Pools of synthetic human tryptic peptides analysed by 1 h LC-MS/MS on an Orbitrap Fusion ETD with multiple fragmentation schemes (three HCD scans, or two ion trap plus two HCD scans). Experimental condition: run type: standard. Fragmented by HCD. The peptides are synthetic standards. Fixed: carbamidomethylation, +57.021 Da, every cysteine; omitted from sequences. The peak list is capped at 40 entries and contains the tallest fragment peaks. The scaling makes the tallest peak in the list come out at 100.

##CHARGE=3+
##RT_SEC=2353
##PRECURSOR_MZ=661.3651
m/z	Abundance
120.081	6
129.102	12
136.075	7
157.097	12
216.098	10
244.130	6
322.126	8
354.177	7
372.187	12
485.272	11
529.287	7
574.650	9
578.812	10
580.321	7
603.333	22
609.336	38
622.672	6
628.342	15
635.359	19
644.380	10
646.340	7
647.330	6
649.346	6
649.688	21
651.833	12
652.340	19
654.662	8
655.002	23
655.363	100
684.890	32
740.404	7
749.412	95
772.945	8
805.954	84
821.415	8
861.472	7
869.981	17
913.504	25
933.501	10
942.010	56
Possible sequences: {"VGSQLEVLVHVQDFQRK": "99%"}
Modified residues: none | Formula: C88H144N26O26 | Share of listed intensity explained: 78% | Measured neutral mass: 1981.073 Da | Order taken from the database: H10-V11, Q12-K17
Fragment assignments: 120.081 [imm F], 129.102 [a2], 157.097 [b2], 216.098 [SQ internal], 244.130 [b3], 354.177 [b4-H2O], 372.187 [b4], 485.272 [b5], 529.287 [y8^2], 578.812 [y9^2], 580.321 [y14^3], 609.336 [y15^3], 628.342 [y16^3], 635.359 [y10^2], 655.363 [p-H2O^3], 684.890 [y11^2], 740.404 [y12-H2O^2], 749.412 [y12^2], 805.954 [y13^2], 821.415 [y6], 861.472 [y14-NH3^2], 869.981 [y14^2], 913.504 [y15^2], 933.501 [y16-NH3^2], 942.010 [y16^2]